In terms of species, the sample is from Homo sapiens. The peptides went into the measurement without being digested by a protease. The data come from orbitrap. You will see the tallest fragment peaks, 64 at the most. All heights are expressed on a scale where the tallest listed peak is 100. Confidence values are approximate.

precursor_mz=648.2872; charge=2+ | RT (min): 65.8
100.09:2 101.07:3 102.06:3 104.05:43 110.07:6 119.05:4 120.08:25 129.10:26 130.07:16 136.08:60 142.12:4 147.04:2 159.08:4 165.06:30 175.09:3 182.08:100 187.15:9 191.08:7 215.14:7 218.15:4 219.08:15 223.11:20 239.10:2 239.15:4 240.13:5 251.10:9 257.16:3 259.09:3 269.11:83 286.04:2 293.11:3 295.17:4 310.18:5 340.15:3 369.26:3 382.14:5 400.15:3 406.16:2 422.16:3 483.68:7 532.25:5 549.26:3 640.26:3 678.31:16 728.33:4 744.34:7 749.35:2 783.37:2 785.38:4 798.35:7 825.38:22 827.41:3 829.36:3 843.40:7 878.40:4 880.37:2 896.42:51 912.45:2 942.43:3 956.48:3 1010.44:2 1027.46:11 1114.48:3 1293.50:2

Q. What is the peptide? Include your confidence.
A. KQYEEFAMSY
How sure: 0.99

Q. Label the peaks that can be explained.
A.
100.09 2 ?
101.07 3 imm. Q
102.06 3 imm. E
104.05 43 imm. M
110.07 6 ?
119.05 4 ?
120.08 25 imm. F
129.10 26 ?
130.07 16 ?
136.08 60 imm. Y
142.12 4 ?
147.04 2 ?
159.08 4 ?
165.06 30 ?
175.09 3 ?
182.08 100 y1
187.15 9 ?
191.08 7 MS-CO internal
215.14 7 ?
218.15 4 ?
219.08 15 MS internal
223.11 20 ?
239.10 2 ?
239.15 4 b2-H2O
240.13 5 b2-NH3
251.10 9 y2-H2O
257.16 3 b2
259.09 3 EE internal
269.11 83 y2
286.04 2 ?
293.11 3 YE internal
295.17 4 ?
310.18 5 ?
340.15 3 ?
369.26 3 ?
382.14 5 y3-H2O
400.15 3 y3
406.16 2 EEF internal
422.16 3 YEE internal
483.68 7 ?
532.25 5 ?
549.26 3 b4
640.26 3 ?
678.31 16 b5
728.33 4 ?
744.34 7 ?
749.35 2 ?
783.37 2 ?
785.38 4 ?
798.35 7 ?
825.38 22 b6
827.41 3 ?
829.36 3 ?
843.40 7 ?
878.40 4 b7-H2O
880.37 2 ?
896.42 51 b7
912.45 2 ?
942.43 3 ?
956.48 3 ?
1010.44 2 b8-NH3
1027.46 11 b8
1114.48 3 b9
1293.50 2 ?